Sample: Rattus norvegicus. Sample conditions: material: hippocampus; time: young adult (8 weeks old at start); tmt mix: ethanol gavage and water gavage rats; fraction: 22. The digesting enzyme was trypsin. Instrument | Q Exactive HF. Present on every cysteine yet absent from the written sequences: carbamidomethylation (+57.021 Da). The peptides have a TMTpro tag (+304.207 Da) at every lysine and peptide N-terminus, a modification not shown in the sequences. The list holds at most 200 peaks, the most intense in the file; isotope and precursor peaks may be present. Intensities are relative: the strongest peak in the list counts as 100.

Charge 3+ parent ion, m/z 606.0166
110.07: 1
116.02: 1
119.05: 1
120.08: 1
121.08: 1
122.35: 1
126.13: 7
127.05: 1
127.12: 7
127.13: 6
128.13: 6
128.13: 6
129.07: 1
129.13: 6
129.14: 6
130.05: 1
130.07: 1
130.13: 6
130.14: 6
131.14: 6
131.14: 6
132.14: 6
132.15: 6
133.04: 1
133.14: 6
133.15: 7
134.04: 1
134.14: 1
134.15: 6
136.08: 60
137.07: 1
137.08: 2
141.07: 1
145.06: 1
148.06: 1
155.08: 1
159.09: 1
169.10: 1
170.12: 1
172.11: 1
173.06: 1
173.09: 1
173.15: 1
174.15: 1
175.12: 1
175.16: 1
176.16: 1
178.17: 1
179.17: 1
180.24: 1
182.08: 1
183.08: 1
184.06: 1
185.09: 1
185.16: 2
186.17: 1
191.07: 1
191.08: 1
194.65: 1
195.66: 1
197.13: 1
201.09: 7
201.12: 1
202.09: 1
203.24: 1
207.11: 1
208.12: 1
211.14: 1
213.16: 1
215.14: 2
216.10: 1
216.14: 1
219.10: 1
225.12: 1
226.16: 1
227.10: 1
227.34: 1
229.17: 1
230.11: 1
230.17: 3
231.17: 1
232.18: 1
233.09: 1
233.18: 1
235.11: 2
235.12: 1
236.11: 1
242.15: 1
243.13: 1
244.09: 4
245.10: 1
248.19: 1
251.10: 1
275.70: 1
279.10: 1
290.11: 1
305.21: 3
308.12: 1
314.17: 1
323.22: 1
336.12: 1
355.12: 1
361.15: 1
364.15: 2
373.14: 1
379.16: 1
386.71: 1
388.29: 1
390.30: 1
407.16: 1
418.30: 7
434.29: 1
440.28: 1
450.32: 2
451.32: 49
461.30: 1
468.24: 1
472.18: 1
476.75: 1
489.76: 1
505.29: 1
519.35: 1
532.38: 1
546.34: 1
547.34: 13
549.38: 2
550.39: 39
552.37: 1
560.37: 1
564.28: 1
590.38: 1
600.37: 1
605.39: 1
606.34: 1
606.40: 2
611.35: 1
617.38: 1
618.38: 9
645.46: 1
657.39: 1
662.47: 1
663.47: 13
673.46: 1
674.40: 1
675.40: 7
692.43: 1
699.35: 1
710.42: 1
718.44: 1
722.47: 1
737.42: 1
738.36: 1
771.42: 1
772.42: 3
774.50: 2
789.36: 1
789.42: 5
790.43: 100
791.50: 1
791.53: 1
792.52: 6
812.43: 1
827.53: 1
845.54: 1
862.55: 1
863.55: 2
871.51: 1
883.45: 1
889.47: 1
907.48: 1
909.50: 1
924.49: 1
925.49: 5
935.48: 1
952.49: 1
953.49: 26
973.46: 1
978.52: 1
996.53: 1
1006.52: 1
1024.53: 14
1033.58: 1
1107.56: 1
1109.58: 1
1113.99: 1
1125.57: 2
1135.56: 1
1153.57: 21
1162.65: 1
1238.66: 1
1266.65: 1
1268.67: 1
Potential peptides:
1. LEAGDYAELVK - very strong
PTMs: only the fixed ones
Chemical formula: C70[13C]14H136N14[15N]4O25
Theoretical neutral mass: 1815.0275 Da
Share of listed intensity explained: 92%
Backbone bonds with an ion: 10 of 10
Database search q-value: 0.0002
Protein match: Cytoskeleton-associated protein 5 (Ckap5, A0A8I6ALB1)
Order not shown by the fragments: none
Interpreted peaks: 126.13 = reporter ion, 127.12 = reporter ion, 127.13 = reporter ion, 128.13 = reporter ion, 128.13 = reporter ion, 129.07 = int AG, 129.13 = reporter ion, 129.14 = reporter ion, 130.13 = reporter ion, 130.14 = reporter ion, 131.14 = reporter ion, 131.14 = reporter ion, 132.14 = reporter ion, 132.15 = reporter ion, 133.14 = reporter ion, 133.15 = reporter ion, 134.14 = reporter ion, 134.15 = reporter ion, 136.08 = imm(Y), 137.08 = imm(Y) M+1, 145.06 = int GD-CO, 173.06 = int GD, 173.09 = int EA-CO, 183.08 = int EA-H2O, 185.16 = int LV-CO, 186.17 = int LV-CO M+1, 201.09 = int EA, 202.09 = int EA M+1, 207.11 = int YA-CO, 208.12 = int YA-CO M+1, 213.16 = int LV, 215.14 = int EL-CO, 216.14 = int EL-CO M+1, 225.12 = int EL-H2O, 226.16 = y_1^2, 235.11 = int YA, 236.11 = int YA M+1, 243.13 = int EL, 244.09 = int AGD, 245.10 = int AGD M+1, 251.10 = int DY-CO, 275.70 = y_2^2, 279.10 = int DY, 305.21 = tag ion, 314.17 = int AEL, 336.12 = int GDY, 364.15 = int YAE, 373.14 = int EAGD, 390.30 = a_1, 407.16 = int AGDY, 418.30 = b_1, 434.29 = y_1-NH3, 451.32 = y_1, 505.29 = y_6-NH3^2, 519.35 = a_2, 532.38 = y_2-H2O, 547.34 = b_2, 550.39 = y_2, 590.38 = a_3, 600.37 = b_3-H2O, 618.38 = b_3, 645.46 = y_3-H2O, 657.39 = b_4-H2O, 663.47 = y_3, 675.40 = b_4, 772.42 = b_5-H2O, 774.50 = y_4-H2O, 790.43 = b_5, 792.52 = y_4, 845.54 = y_5-H2O, 863.55 = y_5, 925.49 = a_6, 935.48 = b_6-H2O, 953.49 = b_6, 996.53 = a_7, 1006.52 = b_7-H2O, 1024.53 = b_7, 1125.57 = a_8, 1135.56 = b_8-H2O, 1153.57 = b_8, 1238.66 = a_9, 1266.65 = b_9